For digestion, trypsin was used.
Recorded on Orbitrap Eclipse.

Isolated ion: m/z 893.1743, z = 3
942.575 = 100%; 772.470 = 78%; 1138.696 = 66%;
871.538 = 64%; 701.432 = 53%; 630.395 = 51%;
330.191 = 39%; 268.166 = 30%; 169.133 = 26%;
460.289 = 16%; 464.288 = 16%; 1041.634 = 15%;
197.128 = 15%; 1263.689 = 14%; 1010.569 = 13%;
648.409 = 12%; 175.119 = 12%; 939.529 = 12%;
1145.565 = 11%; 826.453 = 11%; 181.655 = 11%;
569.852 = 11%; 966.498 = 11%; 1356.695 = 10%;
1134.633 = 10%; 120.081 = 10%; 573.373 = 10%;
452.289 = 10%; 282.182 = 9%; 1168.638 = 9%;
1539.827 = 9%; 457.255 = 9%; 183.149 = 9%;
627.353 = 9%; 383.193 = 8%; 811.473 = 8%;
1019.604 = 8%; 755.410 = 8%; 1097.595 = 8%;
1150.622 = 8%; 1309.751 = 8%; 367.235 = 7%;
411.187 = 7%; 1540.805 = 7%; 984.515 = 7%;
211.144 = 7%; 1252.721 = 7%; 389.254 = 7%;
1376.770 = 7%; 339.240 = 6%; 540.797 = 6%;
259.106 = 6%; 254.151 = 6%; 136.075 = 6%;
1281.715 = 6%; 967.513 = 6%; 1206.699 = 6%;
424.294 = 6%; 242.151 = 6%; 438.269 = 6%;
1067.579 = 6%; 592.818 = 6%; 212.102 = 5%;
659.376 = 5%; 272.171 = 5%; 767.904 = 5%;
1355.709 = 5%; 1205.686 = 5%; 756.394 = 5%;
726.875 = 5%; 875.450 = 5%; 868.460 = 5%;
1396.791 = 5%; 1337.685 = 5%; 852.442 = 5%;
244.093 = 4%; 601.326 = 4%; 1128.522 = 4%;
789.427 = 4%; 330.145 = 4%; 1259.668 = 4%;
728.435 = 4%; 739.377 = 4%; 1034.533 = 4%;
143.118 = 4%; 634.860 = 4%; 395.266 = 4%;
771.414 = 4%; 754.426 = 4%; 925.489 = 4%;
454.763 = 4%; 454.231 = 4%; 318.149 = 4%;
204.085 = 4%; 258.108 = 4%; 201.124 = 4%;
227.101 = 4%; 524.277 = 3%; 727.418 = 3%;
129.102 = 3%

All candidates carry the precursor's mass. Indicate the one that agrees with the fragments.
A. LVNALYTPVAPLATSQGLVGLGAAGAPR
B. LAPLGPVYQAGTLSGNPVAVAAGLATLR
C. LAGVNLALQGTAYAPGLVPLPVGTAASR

B
Ion matches (b and y): 4 for A, 24 for B and 2 for C.

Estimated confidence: 99%
Ion assignments:
ion	m/z
y10	942.575
y8	772.470
y12	1138.696
y9	871.538
y7	701.432
y6	630.395
int. PLG	268.166
int. PV-CO	169.133
y4	460.289
int. PLGPV	464.288
y11	1041.634
int. PV	197.128
b10	1010.569
b7	648.409
y1	175.119
b9	939.529
y12 2+	569.852
y5	573.373
b5	452.289
b3	282.182
b12	1168.638
b16	1539.827
int. PL-CO	183.149
int. PLGPVY	627.353
b8	811.473
b12-H2O	1150.622
y14	1309.751
int. LGPV	367.235
int. PL	211.144
y3	389.254
int. SGN	259.106
int. GPV	254.151
Imm-Y	136.075
b13	1281.715
a5	424.294
int. AVA	242.151
int. PVAVA	438.269
int. NP	212.102
y15	1396.791
b4	395.266
int. LS	201.124